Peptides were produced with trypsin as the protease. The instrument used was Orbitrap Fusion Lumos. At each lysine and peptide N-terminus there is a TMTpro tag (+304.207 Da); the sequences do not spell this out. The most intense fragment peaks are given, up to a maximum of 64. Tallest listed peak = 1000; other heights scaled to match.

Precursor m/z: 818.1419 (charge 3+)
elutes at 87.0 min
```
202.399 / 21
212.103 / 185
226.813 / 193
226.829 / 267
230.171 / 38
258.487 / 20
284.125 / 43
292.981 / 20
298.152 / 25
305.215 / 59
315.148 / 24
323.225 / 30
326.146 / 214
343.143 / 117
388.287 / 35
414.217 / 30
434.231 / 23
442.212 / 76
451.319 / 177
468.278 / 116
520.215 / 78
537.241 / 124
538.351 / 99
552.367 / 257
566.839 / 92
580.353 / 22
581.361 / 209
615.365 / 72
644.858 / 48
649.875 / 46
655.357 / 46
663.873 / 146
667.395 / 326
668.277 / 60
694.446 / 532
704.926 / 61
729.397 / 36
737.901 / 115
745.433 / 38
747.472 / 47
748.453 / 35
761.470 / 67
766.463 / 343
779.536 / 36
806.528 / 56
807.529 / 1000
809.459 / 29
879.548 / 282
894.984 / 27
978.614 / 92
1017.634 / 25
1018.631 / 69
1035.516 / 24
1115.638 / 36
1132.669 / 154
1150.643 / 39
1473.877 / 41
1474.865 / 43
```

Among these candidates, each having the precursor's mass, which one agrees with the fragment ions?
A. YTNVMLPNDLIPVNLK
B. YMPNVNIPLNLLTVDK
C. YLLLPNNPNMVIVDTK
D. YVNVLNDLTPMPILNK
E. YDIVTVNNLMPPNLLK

Best fit: C
Matched b and y ions stand at 2 for A, 4 for B, 12 for C, 2 for D and 2 for E.

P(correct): 0.99
Matched peaks: 807.53 [b4]; 694.45 [b3]; 766.46 [y4]; 667.40 [y3]; 879.55 [y5]; 552.37 [y2]; 326.15 [int. PNN]; 581.36 [b2]; 212.10 [int. PN]; 451.32 [y1]; 1132.67 [b7]; 537.24 [int. PNNPN]; 343.14 [int. PNM]; 468.28 [b1]; 978.61 [y6]; 442.21 [int. PNMV]; 1018.63 [b6]; 668.28 [int. PNNPNM]; 305.22 [intact tag]; 779.54 [a4]; 1115.64 [b7-NH3]; 748.45 [y4-H2O]